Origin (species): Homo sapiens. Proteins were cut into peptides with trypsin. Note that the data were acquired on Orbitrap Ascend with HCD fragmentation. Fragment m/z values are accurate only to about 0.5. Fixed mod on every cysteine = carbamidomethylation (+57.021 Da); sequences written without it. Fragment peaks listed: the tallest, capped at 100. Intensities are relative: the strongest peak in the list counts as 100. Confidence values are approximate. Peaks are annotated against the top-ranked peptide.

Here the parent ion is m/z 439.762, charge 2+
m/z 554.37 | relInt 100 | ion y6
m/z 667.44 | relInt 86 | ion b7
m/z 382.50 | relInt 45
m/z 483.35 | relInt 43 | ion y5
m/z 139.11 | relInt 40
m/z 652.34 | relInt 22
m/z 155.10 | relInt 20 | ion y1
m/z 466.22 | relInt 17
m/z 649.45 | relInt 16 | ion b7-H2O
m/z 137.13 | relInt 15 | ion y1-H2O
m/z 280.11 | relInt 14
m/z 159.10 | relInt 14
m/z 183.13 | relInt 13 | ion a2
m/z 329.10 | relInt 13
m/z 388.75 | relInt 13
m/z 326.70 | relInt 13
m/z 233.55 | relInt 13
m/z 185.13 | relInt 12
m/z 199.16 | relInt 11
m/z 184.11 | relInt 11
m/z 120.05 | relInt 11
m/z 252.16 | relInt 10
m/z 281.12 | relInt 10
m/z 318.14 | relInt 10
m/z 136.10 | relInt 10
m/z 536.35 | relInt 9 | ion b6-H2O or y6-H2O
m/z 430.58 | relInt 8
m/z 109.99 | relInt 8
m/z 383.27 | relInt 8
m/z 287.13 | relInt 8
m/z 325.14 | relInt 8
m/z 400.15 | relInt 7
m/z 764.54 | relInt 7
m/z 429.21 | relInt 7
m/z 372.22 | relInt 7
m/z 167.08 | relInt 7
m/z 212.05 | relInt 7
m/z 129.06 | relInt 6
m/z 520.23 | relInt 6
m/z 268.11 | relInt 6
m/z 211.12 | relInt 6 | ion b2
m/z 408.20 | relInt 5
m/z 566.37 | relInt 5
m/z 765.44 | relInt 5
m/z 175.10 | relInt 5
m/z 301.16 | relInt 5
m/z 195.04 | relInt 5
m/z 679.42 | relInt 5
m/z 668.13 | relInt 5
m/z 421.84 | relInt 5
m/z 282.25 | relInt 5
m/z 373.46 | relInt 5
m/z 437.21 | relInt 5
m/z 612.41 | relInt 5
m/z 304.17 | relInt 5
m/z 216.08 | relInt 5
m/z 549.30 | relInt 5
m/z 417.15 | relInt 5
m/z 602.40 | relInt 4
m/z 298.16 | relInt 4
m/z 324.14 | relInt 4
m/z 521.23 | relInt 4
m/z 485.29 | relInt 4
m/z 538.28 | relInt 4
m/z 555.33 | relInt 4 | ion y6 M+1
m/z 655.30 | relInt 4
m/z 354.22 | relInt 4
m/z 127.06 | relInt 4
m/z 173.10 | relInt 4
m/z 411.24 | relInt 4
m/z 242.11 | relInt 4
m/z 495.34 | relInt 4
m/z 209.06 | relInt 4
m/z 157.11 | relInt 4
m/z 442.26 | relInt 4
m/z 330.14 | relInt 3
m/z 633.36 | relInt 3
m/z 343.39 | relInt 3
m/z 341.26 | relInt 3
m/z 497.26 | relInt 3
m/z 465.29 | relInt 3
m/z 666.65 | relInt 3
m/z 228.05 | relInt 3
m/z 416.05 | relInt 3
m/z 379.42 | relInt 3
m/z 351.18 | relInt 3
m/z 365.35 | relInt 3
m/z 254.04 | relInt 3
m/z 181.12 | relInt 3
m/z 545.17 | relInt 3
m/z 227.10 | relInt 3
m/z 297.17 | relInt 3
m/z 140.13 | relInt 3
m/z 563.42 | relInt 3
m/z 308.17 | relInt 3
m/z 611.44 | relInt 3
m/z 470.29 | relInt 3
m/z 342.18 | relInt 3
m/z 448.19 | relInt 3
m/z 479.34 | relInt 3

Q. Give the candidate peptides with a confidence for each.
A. {"LPNASALGK[+8.0142]": "99%"}

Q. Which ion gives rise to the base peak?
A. m/z 554.37 is due to y6, that is, the last 6 residues (ASALGK), charge 1+.

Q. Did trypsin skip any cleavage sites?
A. No.

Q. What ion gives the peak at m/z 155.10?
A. Peak at m/z 155.10, assigned y1: the last residue (K), charge 1+.

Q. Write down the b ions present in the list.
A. b2 and b7.